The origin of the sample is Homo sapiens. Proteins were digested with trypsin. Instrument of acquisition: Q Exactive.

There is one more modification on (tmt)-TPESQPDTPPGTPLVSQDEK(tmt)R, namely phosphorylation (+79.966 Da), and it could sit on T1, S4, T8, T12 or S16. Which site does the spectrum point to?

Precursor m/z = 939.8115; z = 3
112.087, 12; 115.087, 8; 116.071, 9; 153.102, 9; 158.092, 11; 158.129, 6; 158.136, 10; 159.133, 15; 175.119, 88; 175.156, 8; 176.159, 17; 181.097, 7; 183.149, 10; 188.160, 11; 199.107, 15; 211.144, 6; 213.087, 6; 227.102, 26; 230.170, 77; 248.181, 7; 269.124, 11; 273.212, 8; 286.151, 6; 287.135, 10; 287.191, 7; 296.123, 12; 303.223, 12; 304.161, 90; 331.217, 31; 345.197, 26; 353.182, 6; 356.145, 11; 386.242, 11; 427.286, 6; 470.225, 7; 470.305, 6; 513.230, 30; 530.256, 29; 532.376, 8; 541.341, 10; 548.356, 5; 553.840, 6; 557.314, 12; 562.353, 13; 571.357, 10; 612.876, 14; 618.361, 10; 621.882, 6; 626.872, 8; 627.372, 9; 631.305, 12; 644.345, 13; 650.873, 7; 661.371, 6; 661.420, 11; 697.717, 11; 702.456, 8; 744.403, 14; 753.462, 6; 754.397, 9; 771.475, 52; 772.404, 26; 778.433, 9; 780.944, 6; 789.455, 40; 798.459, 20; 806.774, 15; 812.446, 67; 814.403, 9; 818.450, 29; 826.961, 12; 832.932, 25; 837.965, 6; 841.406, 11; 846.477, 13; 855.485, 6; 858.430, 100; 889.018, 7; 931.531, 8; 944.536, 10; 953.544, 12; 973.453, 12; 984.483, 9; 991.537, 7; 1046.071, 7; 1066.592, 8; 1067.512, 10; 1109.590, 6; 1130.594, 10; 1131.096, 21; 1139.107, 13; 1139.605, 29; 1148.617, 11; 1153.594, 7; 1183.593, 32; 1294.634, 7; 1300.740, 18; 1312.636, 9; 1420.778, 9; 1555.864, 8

The modification is assigned to T8: (tmt)-TPESQPDT(ph)PPGTPLVSQDEK(tmt)R. T8 fits b(4) at 644.345, b(5) at 772.404 and b(7) at 984.483; the alternative, S4, fails to. Putting the modification on T8 matches y(12)++ at 778.433, y(13)++ at 826.961 and y(12) at 1555.864; putting it on T12 does not. Ion(s) b(3) at 557.314, b(4) at 644.345 and b(5) at 772.404: match for T8, no match for T1.

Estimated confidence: 99%
Labelled peaks:
mz,ion
112.087,imm. R-NH3
158.092,y(1)-NH3
175.119,y(1)
230.170,whole tag
303.223,a(1)
331.217,b(1)
353.182,int. PPGT
532.376,y(2)
557.314,b(3)
644.345,b(4)
650.873,y(9)++
661.420,y(3)
744.403,a(5)
754.397,b(5)-H2O
772.404,b(5)
778.433,y(12)++
818.450,y(13)-NH3++
826.961,y(13)++
984.483,b(7)
991.537,y(6)
1067.512,b(8)-H3PO4
1300.740,y(9)
1555.864,y(12)